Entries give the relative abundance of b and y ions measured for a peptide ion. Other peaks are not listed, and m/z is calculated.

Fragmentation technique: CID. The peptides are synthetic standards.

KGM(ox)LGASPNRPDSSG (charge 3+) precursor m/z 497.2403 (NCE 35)
163.071	43	y2
167.083	8	b3^2
186.124	5	b2
250.103	16	y3
252.136	24	b5^2
287.655	38	b6^2
331.171	186	b7^2
333.159	16	b3
366.667	34	y7^2
379.697	21	b8^2
415.194	759	y8^2
446.243	46	b4
458.710	201	y9^2
462.183	231	y5
503.265	31	b5
514.769	316	b10^2
563.295	39	b11^2
574.302	157	b6
579.281	57	y12^2
618.284	63	y6
620.809	128	b12^2
661.334	513	b7
664.325	413	b13^2
681.309	42	y14^2
707.841	999	b14^2
732.327	52	y7
758.387	4	b8
829.380	150	y8
872.429	1	b9
916.412	16	y9
987.449	1	y10
1028.531	1	b10
1044.470	1	y11
1125.583	1	b11

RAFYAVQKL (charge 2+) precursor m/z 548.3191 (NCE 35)
228.146	27	b2
244.166	5	y4^2
260.197	192	y2
269.642	2	b4^2
305.161	8	b5^2
354.695	31	b6^2
361.216	1	y6^2
375.214	22	b3
388.255	36	y3
418.724	9	b7^2
434.750	11	y7^2
470.269	11	y8^2
482.772	67	b8^2
487.324	29	y4
558.361	13	y5
609.314	236	b5
708.383	598	b6
721.424	9	y6
836.441	999	b7
868.493	7	y7
939.530	8	y8
964.536	54	b8

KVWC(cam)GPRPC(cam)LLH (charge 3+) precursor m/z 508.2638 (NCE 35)
156.077	150	y1
228.171	13	b2
269.161	27	y2
287.644	3	b4^2
316.155	3	b5^2
320.168	5	y5^2
382.245	5	y3
398.218	10	y6^2
414.250	12	b3
442.732	28	b7^2
446.745	20	y7^2
475.255	66	y8^2
491.258	19	b8^2
542.276	13	y4
555.271	94	y9^2
571.273	51	b9^2
574.281	29	b4
627.815	131	b10^2
631.302	15	b5
639.328	65	y5
648.310	921	y10^2
684.357	905	b11^2
697.845	999	y11^2
728.355	5	b6
795.429	8	y6
884.456	6	b7
892.482	4	y7
949.504	13	y8
981.509	1	b8
1109.534	8	y9
1141.539	41	b9
1254.623	1	b10

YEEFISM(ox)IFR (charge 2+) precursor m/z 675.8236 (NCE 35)
293.113	341	b2
322.187	240	y2
335.173	2	y5^2
391.715	13	y6^2
422.156	252	b3
435.271	176	y3
465.249	4	y7^2
529.771	102	y8^2
569.224	300	b4
582.307	146	y4
594.292	28	y9^2
669.339	999	y5
682.308	67	b5
769.340	67	b6
782.423	489	y6
916.376	114	b7
929.491	499	y7
1029.460	209	b8
1058.534	643	y8
1176.528	188	b9
1187.577	18	y9

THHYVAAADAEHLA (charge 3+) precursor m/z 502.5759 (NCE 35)
203.139	80	y2
235.124	32	y4^2
239.114	22	b2
270.122	67	b4^2
319.656	192	b5^2
328.156	61	y6^2
340.198	89	y3
355.174	370	b6^2
363.674	120	y7^2
390.693	466	b7^2
399.193	125	y8^2
426.212	999	b8^2
434.712	256	y9^2
469.241	240	y4
483.725	326	b9^2
484.246	831	y10^2
519.244	253	b10^2
539.236	72	b4
540.278	249	y5
583.765	69	b11^2
634.307	76	y12^2
638.305	197	b5
652.294	176	b12^2
655.305	525	y6
708.836	232	b13^2
709.342	248	b6
726.342	364	y7
780.379	113	b7
797.379	140	y8
851.416	33	b8
868.416	151	y9
966.443	8	b9
967.484	6	y10
1166.522	2	b11

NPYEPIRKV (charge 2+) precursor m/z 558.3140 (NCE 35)
212.103	53	b2
246.181	27	y2
258.187	8	y4^2
306.713	57	y5^2
371.235	21	y6^2
375.166	153	b3
402.282	42	y3
435.727	13	b7^2
452.766	396	y7^2
499.775	221	b8^2
501.293	753	y8^2
504.209	300	b4
515.366	15	y4
601.262	6	b5
612.419	999	y5
714.346	15	b6
741.462	427	y6
870.447	45	b7
904.525	158	y7
998.542	2	b8
1001.578	9	y8

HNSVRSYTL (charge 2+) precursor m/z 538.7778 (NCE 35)
233.150	77	y2
252.109	460	b2
297.659	21	b5^2
320.177	2	y5^2
339.141	34	b3
341.175	25	b6^2
369.711	2	y6^2
396.213	16	y3
422.707	271	b7^2
438.210	29	b4
470.248	10	y8^2
473.230	516	b8^2
594.311	44	b5
639.346	109	y5
681.343	22	b6
738.414	165	y6
825.446	999	y7
844.406	111	b7
939.489	980	y8
945.454	23	b8

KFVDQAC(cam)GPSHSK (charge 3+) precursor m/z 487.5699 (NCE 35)
147.113	8	y1
186.106	3	y3^2
229.622	1	y4^2
234.145	74	y2
245.637	1	b4^2
276.171	18	b2
278.148	74	y5^2
306.659	118	y6^2
309.666	42	b5^2
345.184	130	b6^2
371.204	69	y3
375.239	57	b3
386.674	214	y7^2
422.193	87	y8^2
425.200	28	b7^2
453.711	18	b8^2
458.236	41	y4
486.222	2	y9^2
490.266	17	b4
502.237	2	b9^2
543.735	120	y10^2
555.289	259	y5
593.269	254	y11^2
612.310	550	y6
614.282	94	b11^2
618.325	166	b5
657.798	190	b12^2
666.804	999	y12^2
689.362	201	b6
772.341	255	y7
843.378	50	y8
849.392	34	b7
906.414	22	b8
971.436	6	y9
1003.467	1	b9
1086.463	12	y10
1090.499	4	b10
1185.532	1	y11

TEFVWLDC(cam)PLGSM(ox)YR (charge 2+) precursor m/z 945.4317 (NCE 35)
338.182	63	y2
378.166	201	b3
477.234	248	b4
485.218	106	y3
500.223	13	y8^2
572.250	185	y4
614.278	16	y10^2
629.271	521	y5
663.314	166	b5
707.318	233	y11^2
742.355	21	y6
756.852	135	y12^2
776.398	375	b6
830.387	320	y13^2
839.408	848	y7
891.425	275	b7
999.439	789	y8
1051.455	318	b8
1114.466	999	y9
1148.508	40	b9
1227.550	950	y10
1261.592	271	b10
1318.614	114	b11
1405.646	66	b12
1413.629	840	y11
1512.697	82	y12
1552.681	43	b13
1715.744	73	b14

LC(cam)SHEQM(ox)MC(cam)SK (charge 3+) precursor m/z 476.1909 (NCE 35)
147.113	11	y1
234.145	12	y2
249.610	7	b4^2
263.112	6	y4^2
274.122	126	b2
314.131	25	b5^2
336.629	24	y5^2
361.154	19	b3
378.161	27	b6^2
394.175	27	y3
465.180	60	y7^2
498.213	66	b4
525.216	15	y4
533.709	63	y8^2
577.225	999	y9^2
627.255	28	b5
657.241	926	y10^2
672.251	101	y5
755.314	25	b6
800.310	26	y6
902.349	6	b7
929.353	30	y7
1033.390	11	b8
1066.411	1	y8

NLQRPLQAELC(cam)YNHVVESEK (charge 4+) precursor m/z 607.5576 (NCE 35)
182.097	7	y3^2
228.134	203	b2
256.651	16	b4^2
276.155	20	y2
276.480	20	y7^3
296.153	16	y5^2
305.177	18	b5^2
314.494	18	y8^3
356.193	56	b3
361.719	68	b6^2
363.187	56	y3
414.217	27	y7^2
422.192	45	y10^3
425.748	267	b7^2
461.267	139	b8^2
471.238	34	y8^2
492.230	34	y4
512.294	77	b4
525.788	179	b9^2
552.770	71	y9^2
569.267	88	y14^3
582.330	218	b10^2
591.298	132	y5
632.785	247	y10^2
639.312	87	y16^3
662.346	34	b11^2
689.327	340	y11^2
690.367	208	y6
691.346	999	y17^3
718.025	46	b18^3
722.431	80	b6
753.848	297	y12^2
771.727	338	y19^3
789.367	800	y13^2
800.899	21	b13^2
827.426	44	y7
850.489	27	b7
853.396	160	y14^2
869.428	24	b14^2
909.938	15	y15^2
921.526	22	b8
941.469	22	y8
958.465	54	y16^2
968.497	13	b16^2
1036.515	12	y17^2
1050.569	16	b9
1076.534	3	b18^2
1100.544	3	y18^2
1104.532	11	y9
1141.055	1	b19^2
1163.653	1	b10
1264.563	3	y10
1323.684	1	b11
1377.647	1	y11

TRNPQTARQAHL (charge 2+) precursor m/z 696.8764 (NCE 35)
258.156	124	b2
269.161	341	y2
372.199	80	b3
385.201	84	b7^2
463.252	141	b8^2
469.252	28	b4
511.281	66	y9^2
527.281	139	b9^2
562.800	271	b10^2
568.302	280	y10^2
597.310	686	b5
624.358	96	y5
631.329	999	b11^2
646.353	180	y11^2
769.395	36	b7
796.442	52	y7
924.501	17	y8
925.496	94	b8
1021.554	551	y9
1053.555	18	b9
1124.592	41	b10
1135.597	274	y10